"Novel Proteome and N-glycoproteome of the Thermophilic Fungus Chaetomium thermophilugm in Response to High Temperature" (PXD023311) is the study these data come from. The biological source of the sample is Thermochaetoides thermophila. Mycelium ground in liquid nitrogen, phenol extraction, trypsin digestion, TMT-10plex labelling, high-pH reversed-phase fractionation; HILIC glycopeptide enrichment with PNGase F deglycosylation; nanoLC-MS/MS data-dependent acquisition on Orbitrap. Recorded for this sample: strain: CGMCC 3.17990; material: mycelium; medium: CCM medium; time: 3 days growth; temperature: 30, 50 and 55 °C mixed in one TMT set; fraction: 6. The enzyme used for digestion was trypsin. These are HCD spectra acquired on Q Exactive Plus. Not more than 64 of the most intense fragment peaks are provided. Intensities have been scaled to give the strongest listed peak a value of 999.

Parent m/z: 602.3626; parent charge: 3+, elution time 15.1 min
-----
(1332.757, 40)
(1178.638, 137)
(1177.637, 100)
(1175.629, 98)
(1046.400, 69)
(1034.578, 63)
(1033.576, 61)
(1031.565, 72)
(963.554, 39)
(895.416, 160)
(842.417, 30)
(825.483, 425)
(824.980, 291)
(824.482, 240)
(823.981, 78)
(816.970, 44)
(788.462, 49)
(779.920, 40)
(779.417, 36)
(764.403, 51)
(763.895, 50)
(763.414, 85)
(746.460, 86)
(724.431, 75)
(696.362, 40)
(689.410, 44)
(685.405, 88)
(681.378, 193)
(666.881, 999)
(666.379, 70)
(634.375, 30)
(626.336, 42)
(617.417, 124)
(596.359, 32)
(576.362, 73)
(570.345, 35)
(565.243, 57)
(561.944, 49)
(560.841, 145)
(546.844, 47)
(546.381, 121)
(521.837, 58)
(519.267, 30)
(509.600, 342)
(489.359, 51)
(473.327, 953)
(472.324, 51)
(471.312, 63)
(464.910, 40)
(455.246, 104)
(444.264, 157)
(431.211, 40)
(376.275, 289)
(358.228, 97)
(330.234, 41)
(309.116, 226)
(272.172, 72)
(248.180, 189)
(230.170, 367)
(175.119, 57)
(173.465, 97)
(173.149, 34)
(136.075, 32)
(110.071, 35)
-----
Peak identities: 376.28 (y1), 473.33 (y2), 685.41 (y4), 521.84 (y5 2+), 724.43 (y8 2+), 358.23 (b1), 471.31 (b2), 634.38 (b3), 763.41 (b4), 560.84 (b5 2+), 1332.76 (b7), 666.88 (b7 2+), 570.35 (y3-H2O), 330.23 (a1), 596.36 (parent-H2O 3+), 136.08 (Y immonium), 230.17 (cleaved tag)
Possible sequences:
1. (+229.16)-QLYEK(+229.16)PDPK(+229.16): 99%
Calculated monoisotopic mass: 1804.0703 Da | Precursor error: -2.4 ppm | Explained intensity: 43% | From protein: Large ribosomal subunit protein uL23m (CTHT_0033240, G0S5K1) | Location: 141-149 | Protein's organism: Chaetomium thermophilum | Order taken from the database: P6-D7